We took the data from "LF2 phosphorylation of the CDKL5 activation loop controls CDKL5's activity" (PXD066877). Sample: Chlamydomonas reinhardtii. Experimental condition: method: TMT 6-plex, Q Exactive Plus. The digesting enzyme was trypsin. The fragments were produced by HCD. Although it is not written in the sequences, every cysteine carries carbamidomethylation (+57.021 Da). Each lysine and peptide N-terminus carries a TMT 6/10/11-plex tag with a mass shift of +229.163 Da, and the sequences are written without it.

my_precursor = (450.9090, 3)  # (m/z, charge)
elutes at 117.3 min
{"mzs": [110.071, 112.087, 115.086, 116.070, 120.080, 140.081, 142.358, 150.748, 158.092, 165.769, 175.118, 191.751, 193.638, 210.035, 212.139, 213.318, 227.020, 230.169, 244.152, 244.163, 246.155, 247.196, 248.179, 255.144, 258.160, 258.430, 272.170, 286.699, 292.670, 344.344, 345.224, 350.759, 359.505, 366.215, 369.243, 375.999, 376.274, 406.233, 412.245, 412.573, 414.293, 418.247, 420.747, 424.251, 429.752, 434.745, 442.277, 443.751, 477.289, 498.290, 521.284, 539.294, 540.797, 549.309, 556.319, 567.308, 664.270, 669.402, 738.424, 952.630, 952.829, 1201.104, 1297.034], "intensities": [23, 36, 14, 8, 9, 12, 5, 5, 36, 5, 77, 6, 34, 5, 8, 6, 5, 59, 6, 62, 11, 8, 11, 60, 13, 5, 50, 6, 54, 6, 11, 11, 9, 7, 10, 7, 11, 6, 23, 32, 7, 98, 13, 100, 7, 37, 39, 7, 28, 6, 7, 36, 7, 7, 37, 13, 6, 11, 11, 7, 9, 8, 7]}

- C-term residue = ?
  Arginine, symbol R.

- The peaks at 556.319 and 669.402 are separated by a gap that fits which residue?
  Difference 113.083, in line with leucine or isoleucine (L/I) (residue mass 113.084).

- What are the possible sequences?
  RES(ph)LNGLPR
Reliability: confident

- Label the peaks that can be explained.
  112.087,Imm-R-NH3
158.092,y1-NH3
175.118,y1
193.638,b1++
230.169,cleaved tag
255.144,y2-NH3
258.160,b2++
272.170,y2
292.670,b3-H3PO4++
406.233,b5-H3PO4++
418.247,p-H3PO4+++
434.745,b6-H3PO4++
442.277,y4
498.290,b2-NH3
539.294,y5-NH3
556.319,y5
669.402,y6
738.424,y7-H3PO4

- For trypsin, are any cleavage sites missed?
  1 altogether: after R1.

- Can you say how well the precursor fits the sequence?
  Compared with the calculated m/z (450.9079), the error amounts to +2.4 ppm.

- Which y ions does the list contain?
  y1, y2, y4, y5 and y6.